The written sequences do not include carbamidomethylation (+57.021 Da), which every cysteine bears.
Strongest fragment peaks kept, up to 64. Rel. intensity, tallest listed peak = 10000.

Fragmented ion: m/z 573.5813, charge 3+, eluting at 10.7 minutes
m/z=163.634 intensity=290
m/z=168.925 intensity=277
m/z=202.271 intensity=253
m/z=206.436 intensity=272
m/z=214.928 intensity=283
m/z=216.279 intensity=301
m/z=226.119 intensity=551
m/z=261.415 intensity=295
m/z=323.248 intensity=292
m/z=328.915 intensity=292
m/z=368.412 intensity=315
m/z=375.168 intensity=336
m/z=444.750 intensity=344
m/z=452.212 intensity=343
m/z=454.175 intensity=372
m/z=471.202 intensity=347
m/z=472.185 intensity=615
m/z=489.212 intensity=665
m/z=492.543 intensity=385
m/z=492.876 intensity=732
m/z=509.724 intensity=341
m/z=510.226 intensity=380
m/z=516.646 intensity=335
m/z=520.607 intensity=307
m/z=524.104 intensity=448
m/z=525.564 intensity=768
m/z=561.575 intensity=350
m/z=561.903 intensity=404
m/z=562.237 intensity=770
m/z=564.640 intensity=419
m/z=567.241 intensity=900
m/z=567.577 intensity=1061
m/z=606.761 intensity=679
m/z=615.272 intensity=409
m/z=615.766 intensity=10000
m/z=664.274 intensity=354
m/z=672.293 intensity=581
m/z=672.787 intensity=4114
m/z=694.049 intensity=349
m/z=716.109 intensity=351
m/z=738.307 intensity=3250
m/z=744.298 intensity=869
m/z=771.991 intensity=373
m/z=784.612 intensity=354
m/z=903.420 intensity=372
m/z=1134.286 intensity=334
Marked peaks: 226.119 (b_3-18), 375.168 (b_4), 452.212 (y_9^2+), 471.202 (b_5-18), 472.185 (b_5-17), 489.212 (b_5), 492.543 (y_14^3+), 509.724 (y_10^2+), 510.226 (y_10^2+ iso1), 525.564 (y_15^3+), 567.241 (y_11^2+), 567.577 (prec-18^3+), 606.761 (y_12-18^2+), 615.766 (y_12^2+), 664.274 (y_13-17^2+), 672.787 (y_13^2+), 738.307 (y_14^2+), 744.298 (b_15^2+), 903.420 (y_9)
Top candidate: GSVMNPN[+0.9840]DHPHGGGEGR
Confidence: 0.90
Mods: deamidation on N7
Elemental formula: C68H103N25O26S
Calculated monoisotopic mass: 1717.7227 Da
Error: -0.4 ppm
Protein: Large ribosomal subunit protein uL2 (rplB, P60431)
Position in protein: 222-238

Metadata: Sample origin: Staphylococcus aureus. Activity-based protein profiling was used to find active retaining glycosidases in methicillin-resistant Staphylococcus aureus as possible drug targets. Live USA300 JE2 cells were labelled with a cocktail of three biotinylated glycosidase probes or with DMSO vehicle, in three biological replicates, and the probe-bound proteins were enriched on streptavidin and identified by LC-MS/MS. Candidate enzymes were then tested by CRISPRi silencing for growth, biofilm formation and virulence. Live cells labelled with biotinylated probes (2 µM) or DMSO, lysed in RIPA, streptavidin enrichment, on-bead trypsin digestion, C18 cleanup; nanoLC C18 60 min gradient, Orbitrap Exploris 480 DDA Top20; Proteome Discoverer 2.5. The sample: strain: USA300 JE2; material: cells; medium: tryptic soy agar with 100 mM MgCl2; time: 24 h growth; extract: streptavidin enrichment of probe-labelled proteins. The protein sample was treated with trypsin for digestion. Acquired with CID fragmentation.